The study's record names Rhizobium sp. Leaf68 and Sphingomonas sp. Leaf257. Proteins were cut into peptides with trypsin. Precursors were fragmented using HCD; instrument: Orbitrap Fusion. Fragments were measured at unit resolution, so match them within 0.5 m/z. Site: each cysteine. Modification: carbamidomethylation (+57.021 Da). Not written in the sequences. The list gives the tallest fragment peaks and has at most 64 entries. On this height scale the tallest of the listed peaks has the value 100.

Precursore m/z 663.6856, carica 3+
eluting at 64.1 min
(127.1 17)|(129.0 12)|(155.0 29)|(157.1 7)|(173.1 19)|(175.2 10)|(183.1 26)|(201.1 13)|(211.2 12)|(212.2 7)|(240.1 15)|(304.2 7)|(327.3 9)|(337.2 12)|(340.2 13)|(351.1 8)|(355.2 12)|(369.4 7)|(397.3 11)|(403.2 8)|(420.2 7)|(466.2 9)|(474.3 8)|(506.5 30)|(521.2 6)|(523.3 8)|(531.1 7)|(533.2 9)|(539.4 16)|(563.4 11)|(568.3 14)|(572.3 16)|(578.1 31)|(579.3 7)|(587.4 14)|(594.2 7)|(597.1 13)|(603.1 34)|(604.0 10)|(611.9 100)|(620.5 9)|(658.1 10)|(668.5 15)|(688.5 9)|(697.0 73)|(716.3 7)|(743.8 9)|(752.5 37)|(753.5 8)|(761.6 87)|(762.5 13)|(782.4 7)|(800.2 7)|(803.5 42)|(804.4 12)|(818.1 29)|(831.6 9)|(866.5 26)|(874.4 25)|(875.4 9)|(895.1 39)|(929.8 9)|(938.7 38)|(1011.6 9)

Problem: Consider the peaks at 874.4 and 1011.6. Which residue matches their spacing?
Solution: The residue matching the gap of 137.2 is histidine (H), residue mass 137.1.

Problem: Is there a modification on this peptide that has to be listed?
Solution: No.

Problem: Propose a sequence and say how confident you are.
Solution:
1. LSGPIEGLPNHASELAVER	secure, 99%

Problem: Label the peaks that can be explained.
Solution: 157.1 -> y1-H2O+, 173.1 -> a2+, 175.2 -> y1+, 183.1 -> b2-H2O+, 201.1 -> b2+, 240.1 -> b3-H2O+, 304.2 -> y2+, 337.2 -> b4-H2O+, 355.2 -> b4+, 403.2 -> y3+, 474.3 -> y4+, 506.5 -> y9++, 563.4 -> y10++, 578.1 -> y16+++, 579.3 -> b6-H2O+, 587.4 -> y5+, 594.2 -> b12++, 597.1 -> y17+++ or b6+, 611.9 -> y11++, 658.1 -> prec-H2O+++, 668.5 -> y12++, 697.0 -> y13++, 716.3 -> y6+, 752.5 -> y14-H2O++, 761.6 -> y14++, 803.5 -> y7+, 804.4 -> y7+ isotope, 818.1 -> y15++, 866.5 -> y16++, 874.4 -> y8+, 875.4 -> y8+ isotope, 895.1 -> y17++, 938.7 -> y18++, 1011.6 -> y9+

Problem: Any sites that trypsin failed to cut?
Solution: Missed sites: 0.

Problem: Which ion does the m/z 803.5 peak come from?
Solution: At m/z 803.5 the ion is y7+, which denotes the last 7 residues (SELAVER), charge 1+.

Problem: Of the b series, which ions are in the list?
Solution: b2, b4 and b12.

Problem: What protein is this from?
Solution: Probable glycine dehydrogenase (decarboxylating) subunit 1 (gcvPA, A0A7Y7UP87, Sphingomonas sanguinis), residues 36 to 54.